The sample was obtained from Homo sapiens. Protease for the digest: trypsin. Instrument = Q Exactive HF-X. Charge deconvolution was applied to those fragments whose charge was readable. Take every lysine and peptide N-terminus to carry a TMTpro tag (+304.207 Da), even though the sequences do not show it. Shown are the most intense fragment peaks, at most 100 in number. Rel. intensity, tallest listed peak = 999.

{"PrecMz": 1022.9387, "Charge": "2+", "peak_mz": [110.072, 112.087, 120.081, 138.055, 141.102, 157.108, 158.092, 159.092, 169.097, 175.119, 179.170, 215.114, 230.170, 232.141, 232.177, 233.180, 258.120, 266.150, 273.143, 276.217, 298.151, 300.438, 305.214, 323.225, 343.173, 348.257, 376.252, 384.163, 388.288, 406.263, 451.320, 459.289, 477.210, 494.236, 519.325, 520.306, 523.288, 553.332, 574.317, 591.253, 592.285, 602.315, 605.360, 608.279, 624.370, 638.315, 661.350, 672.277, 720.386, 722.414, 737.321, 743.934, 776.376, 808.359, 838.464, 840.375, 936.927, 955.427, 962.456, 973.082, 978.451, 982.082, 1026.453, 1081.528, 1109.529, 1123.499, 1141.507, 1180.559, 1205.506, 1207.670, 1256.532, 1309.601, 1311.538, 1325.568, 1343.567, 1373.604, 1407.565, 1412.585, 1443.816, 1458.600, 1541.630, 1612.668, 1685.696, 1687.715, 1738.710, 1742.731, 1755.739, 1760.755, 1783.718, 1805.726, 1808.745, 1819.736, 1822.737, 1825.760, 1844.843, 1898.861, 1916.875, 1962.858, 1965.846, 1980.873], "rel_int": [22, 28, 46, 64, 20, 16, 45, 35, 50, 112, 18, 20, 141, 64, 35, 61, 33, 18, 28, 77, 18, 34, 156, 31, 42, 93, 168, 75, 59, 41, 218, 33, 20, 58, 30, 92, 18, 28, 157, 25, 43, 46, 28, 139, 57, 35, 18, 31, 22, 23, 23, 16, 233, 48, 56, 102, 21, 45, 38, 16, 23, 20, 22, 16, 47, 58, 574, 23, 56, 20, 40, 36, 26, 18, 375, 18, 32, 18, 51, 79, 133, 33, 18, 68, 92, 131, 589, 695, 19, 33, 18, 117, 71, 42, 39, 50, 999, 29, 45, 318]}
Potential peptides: {"AM[+15.9949]DSDWFAENYM[+31.9898]GR": "40%", "none of these": "60%"}
Measured neutral mass: 2043.863 Da
Interpreted peaks: 175.119 is y1 | 232.141 is y2 | 672.277 is y5 | 1205.506 is y9 | 1407.565 is y11 | 376.252 is b1 | 523.288 is b2 | 638.315 is b3 | 840.375 is b5 | 1026.453 is b6 | 1373.604 is b9 | 157.108 is y1-H2O | 158.092 is y1-NH3 | 215.114 is y2-NH3 | 459.289 is b2-CH4SO | 574.317 is b3-CH4SO | 661.350 is b4-CH4SO | 776.376 is b5-CH4SO | 962.456 is b6-CH4SO | 1109.529 is b7-CH4SO | 1180.559 is b8-CH4SO | 1309.601 is b9-CH4SO | 348.257 is a1 | 112.087 is imm R-NH3 | 120.081 is imm F | 159.092 is imm W | 305.214 is whole tag